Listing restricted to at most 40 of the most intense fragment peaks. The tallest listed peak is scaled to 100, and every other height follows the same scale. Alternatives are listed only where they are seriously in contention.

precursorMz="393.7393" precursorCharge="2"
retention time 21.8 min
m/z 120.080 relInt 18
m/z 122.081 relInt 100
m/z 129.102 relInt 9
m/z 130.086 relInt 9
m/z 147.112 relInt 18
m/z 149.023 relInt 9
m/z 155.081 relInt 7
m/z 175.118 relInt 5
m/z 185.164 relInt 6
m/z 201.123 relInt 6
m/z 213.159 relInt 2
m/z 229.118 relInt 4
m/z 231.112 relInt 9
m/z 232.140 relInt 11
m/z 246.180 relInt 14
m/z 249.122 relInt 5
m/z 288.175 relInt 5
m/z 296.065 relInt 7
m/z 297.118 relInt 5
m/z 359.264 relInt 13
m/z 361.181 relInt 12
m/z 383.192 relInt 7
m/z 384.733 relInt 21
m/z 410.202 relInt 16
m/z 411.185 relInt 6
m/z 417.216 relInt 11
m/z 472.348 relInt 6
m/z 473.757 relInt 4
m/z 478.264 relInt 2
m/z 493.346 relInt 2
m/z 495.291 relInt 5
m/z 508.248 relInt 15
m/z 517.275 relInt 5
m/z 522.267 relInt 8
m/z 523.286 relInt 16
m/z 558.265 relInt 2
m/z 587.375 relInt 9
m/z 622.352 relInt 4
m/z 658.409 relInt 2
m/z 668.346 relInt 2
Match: QADLLVK
Confidence in the match: very strong, 99%
Mods: none; Formula: C35H63N9O11; Error: -0.8 ppm; Share of listed intensity explained: 36%; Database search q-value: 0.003; Precursor neutral mass: 785.464 Da; Order not shown by the fragments: none
Assignments:
m/z 120.080 relInt 18 ann ?
m/z 122.081 relInt 100 ann ?
m/z 129.102 relInt 9 ann y1-H2O+
m/z 130.086 relInt 9 ann y1-NH3+
m/z 147.112 relInt 18 ann y1+
m/z 149.023 relInt 9 ann ?
m/z 155.081 relInt 7 ann ?
m/z 175.118 relInt 5 ann ?
m/z 185.164 relInt 6 ann ?
m/z 201.123 relInt 6 ann ?
m/z 213.159 relInt 2 ann ?
m/z 229.118 relInt 4 ann ?
m/z 231.112 relInt 9 ann ?
m/z 232.140 relInt 11 ann ?
m/z 246.180 relInt 14 ann y2+
m/z 249.122 relInt 5 ann ?
m/z 288.175 relInt 5 ann ?
m/z 296.065 relInt 7 ann ?
m/z 297.118 relInt 5 ann b3-H2O+
m/z 359.264 relInt 13 ann y3+
m/z 361.181 relInt 12 ann ?
m/z 383.192 relInt 7 ann ?
m/z 384.733 relInt 21 ann prec-H2O++
m/z 410.202 relInt 16 ann b4-H2O+
m/z 411.185 relInt 6 ann b4-NH3+
m/z 417.216 relInt 11 ann ?
m/z 472.348 relInt 6 ann y4+
m/z 473.757 relInt 4 ann ?
m/z 478.264 relInt 2 ann ?
m/z 493.346 relInt 2 ann ?
m/z 495.291 relInt 5 ann ?
m/z 508.248 relInt 15 ann ?
m/z 517.275 relInt 5 ann ?
m/z 522.267 relInt 8 ann ?
m/z 523.286 relInt 16 ann b5-H2O+
m/z 558.265 relInt 2 ann ?
m/z 587.375 relInt 9 ann y5+
m/z 622.352 relInt 4 ann b6-H2O+
m/z 658.409 relInt 2 ann y6+
m/z 668.346 relInt 2 ann ?

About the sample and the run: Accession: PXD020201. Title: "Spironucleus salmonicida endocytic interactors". organism=Spironucleus salmonicida. Sample details: extract: native anti-HA co-immunoprecipitation eluate. The digest was prepared with trypsin. The data come from Orbitrap Fusion Lumos.